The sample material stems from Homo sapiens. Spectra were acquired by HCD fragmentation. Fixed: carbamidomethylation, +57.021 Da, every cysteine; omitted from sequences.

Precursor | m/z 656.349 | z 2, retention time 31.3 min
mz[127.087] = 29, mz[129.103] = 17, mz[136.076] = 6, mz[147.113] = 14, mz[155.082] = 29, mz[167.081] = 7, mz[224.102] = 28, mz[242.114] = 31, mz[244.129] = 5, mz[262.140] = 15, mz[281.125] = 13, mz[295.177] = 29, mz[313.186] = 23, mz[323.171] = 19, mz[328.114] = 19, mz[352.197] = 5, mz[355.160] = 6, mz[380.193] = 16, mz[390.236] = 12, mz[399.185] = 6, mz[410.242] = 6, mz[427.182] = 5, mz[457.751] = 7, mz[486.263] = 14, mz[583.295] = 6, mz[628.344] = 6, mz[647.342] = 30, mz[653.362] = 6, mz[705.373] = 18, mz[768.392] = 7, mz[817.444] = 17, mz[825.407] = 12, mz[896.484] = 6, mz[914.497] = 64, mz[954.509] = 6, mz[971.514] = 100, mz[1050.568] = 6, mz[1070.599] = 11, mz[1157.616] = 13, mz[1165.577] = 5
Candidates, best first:
- GPSVGPPSKDKDK: 99%
Mods: none | Molecular formula: C56H94N16O20 | Calculated mass: 1310.6830 Da | Matched intensity: 83% | Bond coverage: 8 of 12 | From protein: Nitric oxide synthase-interacting protein (NOSIP, Q9Y314) | Neutral mass: 1310.683 Da
Ions assigned: a(2) at 127.09 | y(1)-H2O at 129.10 | y(1) at 147.11 | b(2) at 155.08 | b(3)-H2O at 224.10 | b(3) at 242.11 | y(2)-H2O at 244.13 | y(2) at 262.14 | int. PSK-H2O at 295.18 | int. PSK at 313.19 | b(4)-H2O at 323.17 | b(5)-H2O at 380.19 | y(3) at 390.24 | int. PPSK at 410.24 | y(8)++ at 457.75 | y(9)++ at 486.26 | b(12)++ at 583.30 | prec-H2O++ at 647.34 | int. PPSKDK at 653.36 | y(7) at 817.44 | y(8)-H2O at 896.48 | y(8) at 914.50 | y(9) at 971.51 | b(11) at 1050.57 | y(10) at 1070.60 | y(11) at 1157.62 | b(12) at 1165.58